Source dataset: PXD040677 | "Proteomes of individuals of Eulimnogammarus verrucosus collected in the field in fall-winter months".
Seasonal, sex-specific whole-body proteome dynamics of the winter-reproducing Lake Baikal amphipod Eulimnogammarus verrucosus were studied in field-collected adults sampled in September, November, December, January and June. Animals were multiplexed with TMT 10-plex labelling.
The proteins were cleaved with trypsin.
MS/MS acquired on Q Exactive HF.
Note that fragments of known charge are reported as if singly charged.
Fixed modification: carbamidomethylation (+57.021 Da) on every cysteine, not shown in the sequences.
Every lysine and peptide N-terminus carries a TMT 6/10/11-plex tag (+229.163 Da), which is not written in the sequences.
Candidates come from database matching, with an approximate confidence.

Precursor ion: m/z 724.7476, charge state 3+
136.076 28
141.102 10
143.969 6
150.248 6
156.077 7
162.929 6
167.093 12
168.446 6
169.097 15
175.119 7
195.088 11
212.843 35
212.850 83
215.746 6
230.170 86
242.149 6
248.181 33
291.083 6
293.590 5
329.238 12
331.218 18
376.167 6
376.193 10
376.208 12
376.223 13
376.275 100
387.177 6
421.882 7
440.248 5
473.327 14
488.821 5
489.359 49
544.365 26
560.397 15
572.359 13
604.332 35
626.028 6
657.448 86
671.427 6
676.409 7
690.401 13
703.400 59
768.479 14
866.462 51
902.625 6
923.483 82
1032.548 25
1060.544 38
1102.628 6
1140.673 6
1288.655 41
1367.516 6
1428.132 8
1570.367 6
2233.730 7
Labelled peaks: y1 +K (376.275), y2 +L (489.359), y3 +A (560.397), y4 +P (657.448), b1 +T (331.218), b3 +LC (604.332), b4 +V (703.400), b5 +Y (866.462), b6 +G (923.483), b7 +H (1060.544), b9 +LD (1288.655), y5-NH3 (768.479), a7 (1032.548), int. PA-CO (141.102), int. GH-CO (167.093), int. PA (169.097), int. GH (195.088), immonium Y (136.076), whole tag (230.170)
Top candidate: TLCVYGHLDVQPALK
Assignment confidence: 99%
Close rivals: nothing close
Calculated monoisotopic mass: 2171.2178 Da
Error: +1.4 ppm
Matched intensity: 65%
Observed mass: 2171.221 Da